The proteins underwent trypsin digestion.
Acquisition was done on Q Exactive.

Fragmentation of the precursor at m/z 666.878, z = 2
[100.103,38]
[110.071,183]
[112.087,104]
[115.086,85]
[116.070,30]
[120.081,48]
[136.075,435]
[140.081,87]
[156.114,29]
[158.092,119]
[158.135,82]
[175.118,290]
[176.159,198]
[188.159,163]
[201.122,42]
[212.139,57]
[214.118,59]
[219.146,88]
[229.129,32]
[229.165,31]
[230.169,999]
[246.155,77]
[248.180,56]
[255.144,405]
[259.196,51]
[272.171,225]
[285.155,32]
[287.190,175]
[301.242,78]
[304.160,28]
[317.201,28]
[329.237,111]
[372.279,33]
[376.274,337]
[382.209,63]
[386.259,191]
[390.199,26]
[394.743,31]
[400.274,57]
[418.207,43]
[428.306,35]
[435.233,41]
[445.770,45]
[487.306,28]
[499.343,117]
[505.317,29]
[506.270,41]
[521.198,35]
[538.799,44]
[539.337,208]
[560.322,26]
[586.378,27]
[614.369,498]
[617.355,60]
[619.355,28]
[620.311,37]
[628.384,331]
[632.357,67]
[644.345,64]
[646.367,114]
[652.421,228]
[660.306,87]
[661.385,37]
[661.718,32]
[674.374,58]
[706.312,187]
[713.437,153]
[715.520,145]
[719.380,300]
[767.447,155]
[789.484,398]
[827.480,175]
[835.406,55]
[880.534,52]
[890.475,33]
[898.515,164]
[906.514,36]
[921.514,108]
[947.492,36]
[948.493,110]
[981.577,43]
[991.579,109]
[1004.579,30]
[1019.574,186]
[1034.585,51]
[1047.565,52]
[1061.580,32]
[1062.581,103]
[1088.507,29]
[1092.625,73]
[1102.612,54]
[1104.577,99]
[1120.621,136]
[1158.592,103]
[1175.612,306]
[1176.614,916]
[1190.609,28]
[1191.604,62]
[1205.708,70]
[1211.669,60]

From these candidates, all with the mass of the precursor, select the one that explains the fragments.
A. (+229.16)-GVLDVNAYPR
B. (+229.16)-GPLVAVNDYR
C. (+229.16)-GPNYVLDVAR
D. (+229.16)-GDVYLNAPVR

Choose A, (+229.16)-GVLDVNAYPR.

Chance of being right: 0.99
Marked peaks: tag ion at 230.169; b4 at 614.369; imm Y at 136.075; y2-NH3 at 255.144; y6 at 719.380; y1 at 175.118; y2 at 272.171; b2 at 386.259; b1 at 287.190; b6 at 827.480; b7 at 898.515; b5 at 713.437; y1-NH3 at 158.092; b3 at 499.343; imm R-NH3 at 112.087; a1 at 259.196; y3-NH3 at 418.207; y3 at 435.233; y4 at 506.270; y5 at 620.311; y8 at 947.492; VNA internal at 285.155; b8 at 1061.580; a4 at 586.378